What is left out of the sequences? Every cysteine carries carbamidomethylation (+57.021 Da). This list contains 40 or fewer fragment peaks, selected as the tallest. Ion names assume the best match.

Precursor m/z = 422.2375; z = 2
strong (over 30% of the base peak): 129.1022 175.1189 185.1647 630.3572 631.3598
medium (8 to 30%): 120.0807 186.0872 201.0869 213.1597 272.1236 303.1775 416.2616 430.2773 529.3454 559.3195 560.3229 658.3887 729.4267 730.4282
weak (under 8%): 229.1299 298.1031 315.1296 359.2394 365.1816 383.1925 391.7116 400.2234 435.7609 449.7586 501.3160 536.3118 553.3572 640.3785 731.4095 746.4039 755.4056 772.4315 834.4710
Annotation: y1+ = 175.12; b2+ = 186.09; b3-NH3+ = 298.10; y2+ = 303.18; b3+ = 315.13; y3+ = 416.26; y4+ = 529.35; y5-H2O+ = 640.38; y5+ = 658.39; y6-NH3+ = 755.41; y6+ = 772.43
Possible identities:
* ANELLQR (prob. 50%)
* ANEILQR (prob. 50%)
The sequence fits with Ile and with Leu.

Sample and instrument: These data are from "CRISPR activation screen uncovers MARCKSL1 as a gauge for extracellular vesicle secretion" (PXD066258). The sample comes from Homo sapiens. The study asks how cells balance plasma membrane budding and late endosome fusion in extracellular vesicle release, following up a CRISPRa screen that identified MARCKSL1 as a regulator of CD63 surface display. These runs are gel bands from TurboID proximity biotinylation pull-downs used to find MARCKSL1 interaction partners in human cells. The proteins underwent trypsin digestion. Fragmentation method: HCD.